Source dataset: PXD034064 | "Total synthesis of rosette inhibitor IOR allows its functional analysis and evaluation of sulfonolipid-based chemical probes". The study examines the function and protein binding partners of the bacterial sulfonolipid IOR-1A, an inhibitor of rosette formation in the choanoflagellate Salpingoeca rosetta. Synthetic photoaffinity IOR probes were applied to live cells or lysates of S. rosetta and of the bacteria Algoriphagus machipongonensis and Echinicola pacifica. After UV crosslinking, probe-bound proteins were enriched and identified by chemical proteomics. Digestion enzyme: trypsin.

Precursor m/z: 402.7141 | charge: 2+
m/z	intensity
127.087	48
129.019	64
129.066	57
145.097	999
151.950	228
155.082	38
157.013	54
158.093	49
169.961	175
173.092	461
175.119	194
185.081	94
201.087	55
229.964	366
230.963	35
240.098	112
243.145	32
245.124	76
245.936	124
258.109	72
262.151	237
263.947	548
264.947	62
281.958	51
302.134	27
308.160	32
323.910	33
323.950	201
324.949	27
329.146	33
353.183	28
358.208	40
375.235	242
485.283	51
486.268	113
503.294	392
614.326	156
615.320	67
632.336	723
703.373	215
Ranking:
* TAEQLSR (99%)
PTMs: none; Monoisotopic mass: 803.4137 Da; Matched intensity: 66%; Bonds covered: 6 of 6; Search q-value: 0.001; Observed mass: 803.414 Da; Residues whose order the peaks leave open: none
Assignments: 145.097 a2, 155.082 b2-18, 158.093 y1-17, 173.092 b2, 175.119 y1, 201.087 internal AE, 240.098 internal EQ-18, 243.145 y4-18(2+), 245.124 y2-17, 258.109 internal EQ, 262.151 y2, 302.134 b3, 308.160 y5-17(2+), 329.146 internal AEQ, 358.208 y3-17, 375.235 y3, 485.283 y4-18, 486.268 y4-17, 503.294 y4, 614.326 y5-18, 632.336 y5, 703.373 y6